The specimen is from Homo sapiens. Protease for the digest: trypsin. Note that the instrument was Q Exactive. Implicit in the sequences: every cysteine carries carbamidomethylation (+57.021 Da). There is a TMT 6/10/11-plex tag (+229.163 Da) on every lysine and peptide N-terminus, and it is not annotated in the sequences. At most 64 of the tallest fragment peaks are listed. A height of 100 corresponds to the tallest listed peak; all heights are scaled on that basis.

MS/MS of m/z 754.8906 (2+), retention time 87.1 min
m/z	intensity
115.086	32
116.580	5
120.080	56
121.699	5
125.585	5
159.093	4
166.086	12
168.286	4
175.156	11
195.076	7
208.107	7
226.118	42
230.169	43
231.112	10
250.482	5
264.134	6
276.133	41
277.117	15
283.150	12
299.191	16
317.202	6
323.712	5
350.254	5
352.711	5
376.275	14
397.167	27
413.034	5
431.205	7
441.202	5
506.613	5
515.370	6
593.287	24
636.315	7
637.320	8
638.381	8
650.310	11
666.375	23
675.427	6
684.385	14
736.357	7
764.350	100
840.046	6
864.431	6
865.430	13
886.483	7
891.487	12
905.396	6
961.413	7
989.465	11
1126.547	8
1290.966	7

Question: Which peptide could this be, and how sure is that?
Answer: S(+79.97)PVGNPQLIQF - 99%

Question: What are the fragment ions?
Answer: 166.086 [y1], 397.167 [b1], 593.287 [b3], 650.310 [b4], 764.350 [b5], 989.465 [b7], 276.133 [y2-H2O], 277.117 [y2-NH3], 666.375 [b5-H3PO4], 891.487 [b7-H3PO4], 736.357 [a5], 226.118 [PQ internal], 120.080 [imm. F], 230.169 [cleaved tag]

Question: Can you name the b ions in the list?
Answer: b1, b3, b4, b5 and b7.

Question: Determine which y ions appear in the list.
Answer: y1.